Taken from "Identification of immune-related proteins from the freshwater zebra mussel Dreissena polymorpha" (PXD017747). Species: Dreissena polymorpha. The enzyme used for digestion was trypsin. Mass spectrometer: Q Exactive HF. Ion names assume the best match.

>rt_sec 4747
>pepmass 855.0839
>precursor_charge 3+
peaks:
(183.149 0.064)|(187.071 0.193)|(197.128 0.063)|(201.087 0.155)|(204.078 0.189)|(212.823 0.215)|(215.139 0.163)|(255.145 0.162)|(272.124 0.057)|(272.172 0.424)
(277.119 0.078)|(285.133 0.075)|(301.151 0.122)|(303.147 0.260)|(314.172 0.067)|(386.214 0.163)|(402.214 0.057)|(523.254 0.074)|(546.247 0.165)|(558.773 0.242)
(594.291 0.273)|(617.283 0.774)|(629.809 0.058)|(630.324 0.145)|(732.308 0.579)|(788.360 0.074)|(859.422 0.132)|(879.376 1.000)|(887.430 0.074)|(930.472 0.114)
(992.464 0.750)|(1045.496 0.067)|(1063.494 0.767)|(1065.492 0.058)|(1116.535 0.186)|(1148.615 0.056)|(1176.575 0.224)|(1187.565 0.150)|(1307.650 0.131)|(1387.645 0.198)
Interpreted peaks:
y2	272.172
y3	386.214
y4	546.247
y5	617.283
y6	732.308
y7	879.376
y8	992.464
y9	1063.494
y10	1176.575
b2	187.071
b8	788.360
b9	887.430
b11	1045.496
b11++	523.254
b12	1116.535
b12++	558.773
b13	1187.565
b13++	594.291
b14++	629.809
b15	1387.645
y2-NH3	255.145
int(EA)	201.087
int(AAE)	272.124
int(N[Deamidated]GK)	301.151
int(AEI)	314.172
Match: GEAN[Deamidated]GKMVVTGAAAEIALFDAC[Carbamidomethyl]NPR
Match probability: 90%
Molecular formula: C108H175N31O37S2; Theoretical neutral mass: 2562.2207 Da; Error: +3.6 ppm; Matched intensity: 80%